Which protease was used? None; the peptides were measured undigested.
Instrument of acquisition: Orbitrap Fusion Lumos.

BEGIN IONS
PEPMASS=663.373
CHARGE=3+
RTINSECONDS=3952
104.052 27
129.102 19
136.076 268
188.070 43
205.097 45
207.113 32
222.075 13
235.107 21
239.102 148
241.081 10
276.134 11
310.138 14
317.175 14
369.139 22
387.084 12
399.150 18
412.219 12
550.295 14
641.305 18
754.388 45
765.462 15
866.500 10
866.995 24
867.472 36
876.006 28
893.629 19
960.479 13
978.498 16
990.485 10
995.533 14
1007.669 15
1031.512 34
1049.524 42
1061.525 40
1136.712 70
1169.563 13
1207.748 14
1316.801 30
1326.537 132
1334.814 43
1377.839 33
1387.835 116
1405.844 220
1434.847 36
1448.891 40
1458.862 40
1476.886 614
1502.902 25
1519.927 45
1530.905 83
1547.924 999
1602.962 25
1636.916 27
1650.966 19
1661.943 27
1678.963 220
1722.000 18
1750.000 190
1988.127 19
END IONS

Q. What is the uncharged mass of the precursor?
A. Subtract 1.00728 from the m/z and multiply the result by 3: 1987.097 Da.

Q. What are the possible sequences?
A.
1. GLKILRVINEPTAAAMAYG: 99%

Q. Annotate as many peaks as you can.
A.
104.052 M immonium
136.076 Y immonium
207.113 int(AY-CO)
235.107 int(AY)
239.102 y(2)
310.138 y(3)
412.219 int(PTAAA)
765.462 b(15)-H2O²⁺
866.500 b(17)-H2O²⁺
866.995 b(17)-NH3²⁺
893.629 b(8)
1007.669 b(9)
1136.712 b(10)
1316.801 b(12)-H2O
1334.814 b(12)
1387.835 b(13)-H2O
1405.844 b(13)
1448.891 a(14)
1476.886 b(14)
1519.927 a(15)
1530.905 b(15)-NH3
1547.924 b(15)
1650.966 a(16)
1661.943 b(16)-NH3
1678.963 b(16)
1722.000 a(17)
1750.000 b(17)

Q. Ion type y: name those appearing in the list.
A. y2 and y3.

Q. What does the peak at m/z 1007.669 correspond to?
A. The annotation at m/z 1007.669 is b(9), which stands for the first 9 residues (GLKILRVIN), charge 1+.